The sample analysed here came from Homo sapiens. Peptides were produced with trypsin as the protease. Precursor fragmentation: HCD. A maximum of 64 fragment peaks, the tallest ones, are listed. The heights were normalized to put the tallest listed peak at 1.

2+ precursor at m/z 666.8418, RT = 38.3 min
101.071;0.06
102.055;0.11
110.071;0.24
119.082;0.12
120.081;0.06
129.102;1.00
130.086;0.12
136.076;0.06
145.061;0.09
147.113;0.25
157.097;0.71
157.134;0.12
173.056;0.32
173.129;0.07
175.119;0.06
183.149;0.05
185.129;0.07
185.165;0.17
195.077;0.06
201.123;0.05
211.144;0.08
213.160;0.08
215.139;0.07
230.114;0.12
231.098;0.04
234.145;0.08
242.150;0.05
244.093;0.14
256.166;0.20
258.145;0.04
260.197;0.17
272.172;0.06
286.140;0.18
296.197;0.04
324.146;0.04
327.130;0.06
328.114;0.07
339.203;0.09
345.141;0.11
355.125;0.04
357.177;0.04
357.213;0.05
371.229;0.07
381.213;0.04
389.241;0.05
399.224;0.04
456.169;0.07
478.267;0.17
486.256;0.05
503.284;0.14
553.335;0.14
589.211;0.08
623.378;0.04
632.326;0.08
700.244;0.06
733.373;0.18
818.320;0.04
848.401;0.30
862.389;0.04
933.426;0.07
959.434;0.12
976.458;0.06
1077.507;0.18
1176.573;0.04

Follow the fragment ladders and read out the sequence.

Precursor (2+) at m/z 666.8418: neutral mass 1331.669 Da.

The y series is read from the C-terminus and starts from water plus a proton (19.018):
y1 147.113: +128.095 = K
y2 260.197: +113.084 = L/I
y3 389.241: +129.044 = E
y4 503.284: +114.043 = N
y5 632.326: +129.042 = E
y6 733.373: +101.047 = T
y7 848.401: +115.028 = D
y8 976.458: +128.057 = Q
y9 1077.507: +101.049 = T
y10 1176.573: +99.066 = V
Subtract the last y ion from the whole peptide (MH+): 156.10 = a gap that may be R, or G + V (this step gives no order)

The b series goes from the N-terminus, and its starting value is a proton (1.007):
b(n) 157.097: +156.090 = a gap that may be R, or G + V (this step gives no order)
b(n) 256.166: +99.069 = V
b(n) 357.213: +101.047 = T

That gives {156.090}VTQDTENELK; these steps do not settle the rest. Read L as L or I.

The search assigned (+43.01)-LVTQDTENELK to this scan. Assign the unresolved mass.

- (+43.01)-L: calculated 156.090, observed 156.090
Its calculated mass is 1331.657 Da, and the precursor gives 1331.669.

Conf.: high, 99%
Fragment ions:
a1 129.102
b1 157.097
y7 848.401
y1 147.113
b2 256.166
y9 1077.507
y6 733.373
y2 260.197
int QD 244.093
y4 503.284
int TQ 230.114
y1-NH3 130.086
y8-NH3 959.434
imm. E 102.055
int TQD 345.141
b3-H2O 339.203
y5 632.326
int VT-CO 173.129
y3-H2O 371.229
y8 976.458
imm. Q 101.071
int TQD-H2O 327.130
int VT 201.123
y3 389.241
b3 357.213
y4-NH3 486.256
y10 1176.573
int NEL 357.177
int TE 231.098